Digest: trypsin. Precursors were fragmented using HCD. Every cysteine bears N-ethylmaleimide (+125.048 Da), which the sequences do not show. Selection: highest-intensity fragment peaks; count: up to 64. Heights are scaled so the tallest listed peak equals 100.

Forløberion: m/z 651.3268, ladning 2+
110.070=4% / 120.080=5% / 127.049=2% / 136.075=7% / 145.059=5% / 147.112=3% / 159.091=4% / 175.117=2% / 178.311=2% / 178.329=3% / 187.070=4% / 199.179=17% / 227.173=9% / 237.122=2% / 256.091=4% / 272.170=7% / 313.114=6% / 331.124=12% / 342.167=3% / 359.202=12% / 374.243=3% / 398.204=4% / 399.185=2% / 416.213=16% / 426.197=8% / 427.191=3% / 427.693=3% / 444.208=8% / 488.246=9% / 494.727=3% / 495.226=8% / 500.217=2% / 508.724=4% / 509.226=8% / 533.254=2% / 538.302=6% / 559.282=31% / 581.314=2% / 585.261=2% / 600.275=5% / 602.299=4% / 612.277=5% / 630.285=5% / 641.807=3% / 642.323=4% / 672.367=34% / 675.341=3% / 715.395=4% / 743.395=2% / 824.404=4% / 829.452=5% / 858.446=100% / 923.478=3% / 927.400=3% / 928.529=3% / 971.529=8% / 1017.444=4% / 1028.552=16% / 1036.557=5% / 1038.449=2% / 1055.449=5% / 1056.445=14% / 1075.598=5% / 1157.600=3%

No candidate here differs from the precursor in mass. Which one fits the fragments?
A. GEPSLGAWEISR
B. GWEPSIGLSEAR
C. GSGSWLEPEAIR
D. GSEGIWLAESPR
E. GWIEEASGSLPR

D = GSEGIWLAESPR. Matched b and y ions per candidate: 2 for A, 1 for B, 3 for C, 14 for D and 2 for E.

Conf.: 99%
Matched peaks: 175.12 = y1; 272.17 = y2; 359.20 = y3; 488.25 = y4; 559.28 = y5; 672.37 = y6; 858.45 = y7; 971.53 = y8; 1028.55 = y9; 1157.60 = y10; 145.06 = b2; 331.12 = b4; 444.21 = b5; 630.29 = b6; 127.05 = b2-18; 256.09 = b3-18; 313.11 = b4-18; 426.20 = b5-18; 612.28 = b6-18; 416.21 = a5; 642.32 = precursor-18(2+); 187.07 = internal EG; 159.09 = imm(W)